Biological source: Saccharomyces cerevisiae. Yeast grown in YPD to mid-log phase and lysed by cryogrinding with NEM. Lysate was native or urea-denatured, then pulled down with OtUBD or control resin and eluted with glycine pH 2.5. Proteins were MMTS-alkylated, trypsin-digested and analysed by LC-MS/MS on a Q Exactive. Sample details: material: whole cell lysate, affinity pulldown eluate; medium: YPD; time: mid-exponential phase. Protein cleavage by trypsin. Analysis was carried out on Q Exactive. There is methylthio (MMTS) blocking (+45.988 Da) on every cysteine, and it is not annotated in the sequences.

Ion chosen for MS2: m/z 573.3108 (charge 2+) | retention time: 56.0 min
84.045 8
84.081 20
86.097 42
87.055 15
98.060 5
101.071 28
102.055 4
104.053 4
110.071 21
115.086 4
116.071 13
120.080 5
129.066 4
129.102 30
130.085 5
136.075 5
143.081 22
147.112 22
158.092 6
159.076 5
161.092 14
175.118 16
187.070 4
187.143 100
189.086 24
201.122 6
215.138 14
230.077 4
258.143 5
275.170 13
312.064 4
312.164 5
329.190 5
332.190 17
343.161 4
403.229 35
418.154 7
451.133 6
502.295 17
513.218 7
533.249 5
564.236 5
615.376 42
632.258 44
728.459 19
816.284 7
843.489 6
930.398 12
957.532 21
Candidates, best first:
* STNDILVAGQK: 0.99
Formula: C48H84N14O18
Monoisotopic mass: 1144.6088 Da
Share of listed intensity explained: 53%
Stretches of unproven order: S1-T2
Labelled peaks: imm(Q-NH3) (84.045) | imm(K-NH3) (84.081) | imm(L/I) (86.097) | imm(N) (87.055) | imm(Q) (101.071) | y1-H2O (129.102) | y1-NH3 (130.085) | y1 (147.112) | a2 (161.092) | b2 (189.086) | y2-NH3 (258.143) | y2 (275.170) | y3 (332.190) | NDI internal (343.161) | y4 (403.229) | b4 (418.154) | y5 (502.295) | y6 (615.376) | y7 (728.459) | y8 (843.489) | y9 (957.532)